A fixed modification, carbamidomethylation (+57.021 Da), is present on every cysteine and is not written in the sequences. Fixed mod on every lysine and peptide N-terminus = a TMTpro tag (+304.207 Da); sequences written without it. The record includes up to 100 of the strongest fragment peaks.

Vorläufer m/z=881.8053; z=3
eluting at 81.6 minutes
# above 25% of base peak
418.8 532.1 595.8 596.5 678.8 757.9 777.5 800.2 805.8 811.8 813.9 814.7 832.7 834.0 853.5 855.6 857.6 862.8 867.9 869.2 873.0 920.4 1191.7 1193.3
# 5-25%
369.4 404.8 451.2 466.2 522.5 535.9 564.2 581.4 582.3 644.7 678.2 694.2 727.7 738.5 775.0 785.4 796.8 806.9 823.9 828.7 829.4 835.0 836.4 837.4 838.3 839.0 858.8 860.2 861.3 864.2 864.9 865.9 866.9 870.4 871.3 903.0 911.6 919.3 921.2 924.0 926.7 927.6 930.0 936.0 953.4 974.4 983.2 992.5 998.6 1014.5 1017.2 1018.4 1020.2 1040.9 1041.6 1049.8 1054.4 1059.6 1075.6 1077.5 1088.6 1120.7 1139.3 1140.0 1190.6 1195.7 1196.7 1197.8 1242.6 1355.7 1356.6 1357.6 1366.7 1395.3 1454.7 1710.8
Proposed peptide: KVPEQPPELPQLDS(ph)QHL
How sure: 99%
Formula: C103[13C]14H190N25[15N]4O37P | Share of listed intensity explained: 36% | From protein: Nucleobindin-1 (Nucb1, Q02819) | Taxon: Mus musculus | Order not shown by the fragments: P7-E8, S14-L17
Assignments: b1 2+ (369.4) | b2 2+ (418.8) | y4-H3PO4 (466.2) | b4 2+ (532.1) | y4 (564.2) | y5-H3PO4 or y10-H3PO4 2+ (581.4) | b5 2+ (595.8) | b6 2+ (644.7) | y11 2+ (678.8) | y12 2+ (727.7) | b8 2+ (757.9) | b16-H3PO4 3+ or b9-NH3 2+ (805.8) | b9 2+ (813.9) | b2 (836.4) | b2 iso1 (837.4) | y15-H3PO4 2+ or y14 2+ (855.6) | b10 2+ (862.8) | y7 (920.4) | y7 iso1 (921.2) | b11 2+ (926.7) | b12 2+ (983.2) | y8 (1017.2) | b13 2+ (1040.9) | b15-H3PO4 2+ (1139.3) | b5 (1190.6) | y12-H3PO4 (1355.7) | y11 (1356.6) | y11 iso1 (1357.6) | y14 (1710.8)

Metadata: organism=Mus musculus. The sample: strain: Collaborative Cross strains (mixed in multiplex); material: kidney; treatment: fasted 6 hours; extract: Fe-NTA phosphopeptide enrichment; multiplexed samples: male and female mice of 58 Collaborative Cross strains plus pooled reference. The protein sample was treated with trypsin for digestion. Ions fragmented via CID. MS2 resolution: low (0.5 m/z tolerance).